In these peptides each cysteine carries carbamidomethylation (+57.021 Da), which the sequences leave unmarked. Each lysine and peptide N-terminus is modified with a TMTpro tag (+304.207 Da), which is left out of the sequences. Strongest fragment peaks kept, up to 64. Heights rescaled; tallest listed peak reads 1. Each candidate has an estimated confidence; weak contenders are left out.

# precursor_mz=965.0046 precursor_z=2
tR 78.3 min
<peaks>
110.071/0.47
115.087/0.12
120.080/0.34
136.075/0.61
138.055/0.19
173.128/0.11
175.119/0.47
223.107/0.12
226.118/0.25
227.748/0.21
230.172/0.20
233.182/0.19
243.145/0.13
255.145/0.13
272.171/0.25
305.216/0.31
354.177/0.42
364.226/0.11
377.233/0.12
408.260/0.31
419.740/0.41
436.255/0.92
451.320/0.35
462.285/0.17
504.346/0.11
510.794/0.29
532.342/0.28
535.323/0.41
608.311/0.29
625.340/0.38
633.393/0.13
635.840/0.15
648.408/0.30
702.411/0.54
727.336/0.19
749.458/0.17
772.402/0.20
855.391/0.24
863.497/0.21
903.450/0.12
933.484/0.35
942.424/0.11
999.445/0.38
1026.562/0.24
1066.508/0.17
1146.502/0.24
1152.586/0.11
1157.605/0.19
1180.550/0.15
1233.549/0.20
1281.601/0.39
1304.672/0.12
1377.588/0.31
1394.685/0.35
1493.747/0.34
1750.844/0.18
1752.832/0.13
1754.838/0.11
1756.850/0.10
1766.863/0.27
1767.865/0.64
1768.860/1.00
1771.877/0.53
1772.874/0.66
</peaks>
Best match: MVLTNYMFPQQPR
Confidence: confident, 99%
Modified residues: only the fixed ones
Molecular formula: C81[13C]7H138N20[15N]2O22S2
Calculated mass: 1927.9973 Da
Matched intensity: 43%
Cleavages seen: 10 of 12
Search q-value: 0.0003
Stretches of unproven order: P9-Q11
Fragment assignments:
<peaks>
110.071/0.47 (unknown)
115.087/0.12 (unknown)
120.080/0.34 (imm F)
136.075/0.61 (imm Y)
138.055/0.19 (unknown)
173.128/0.11 (unknown)
175.119/0.47 (y1)
223.107/0.12 (unknown)
226.118/0.25 (unknown)
227.748/0.21 (unknown)
230.172/0.20 (unknown)
233.182/0.19 (unknown)
243.145/0.13 (unknown)
255.145/0.13 (y2-17)
272.171/0.25 (y2)
305.216/0.31 (whole tag)
354.177/0.42 (internal-PQQ)
364.226/0.11 (unknown)
377.233/0.12 (unknown)
408.260/0.31 (a1)
419.740/0.41 (unknown)
436.255/0.92 (b1)
451.320/0.35 (unknown)
462.285/0.17 (unknown)
504.346/0.11 (unknown)
510.794/0.29 (unknown)
532.342/0.28 (unknown)
535.323/0.41 (b2)
608.311/0.29 (y5-17)
625.340/0.38 (y5)
633.393/0.13 (unknown)
635.840/0.15 (unknown)
648.408/0.30 (b3)
702.411/0.54 (unknown)
727.336/0.19 (unknown)
749.458/0.17 (b4)
772.402/0.20 (y6)
855.391/0.24 (unknown)
863.497/0.21 (b5)
903.450/0.12 (y7)
933.484/0.35 (unknown)
942.424/0.11 (unknown)
999.445/0.38 (unknown)
1026.562/0.24 (b6)
1066.508/0.17 (y8)
1146.502/0.24 (unknown)
1152.586/0.11 (unknown)
1157.605/0.19 (b7)
1180.550/0.15 (y9)
1233.549/0.20 (unknown)
1281.601/0.39 (y10)
1304.672/0.12 (b8)
1377.588/0.31 (unknown)
1394.685/0.35 (y11)
1493.747/0.34 (y12)
1750.844/0.18 (unknown)
1752.832/0.13 (unknown)
1754.838/0.11 (unknown)
1756.850/0.10 (unknown)
1766.863/0.27 (unknown)
1767.865/0.64 (unknown)
1768.860/1.00 (unknown)
1771.877/0.53 (unknown)
1772.874/0.66 (unknown)
</peaks>

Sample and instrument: The sample was taken from Homo sapiens. Sample details: material: cells. The protease here was trypsin. Frag. method: HCD.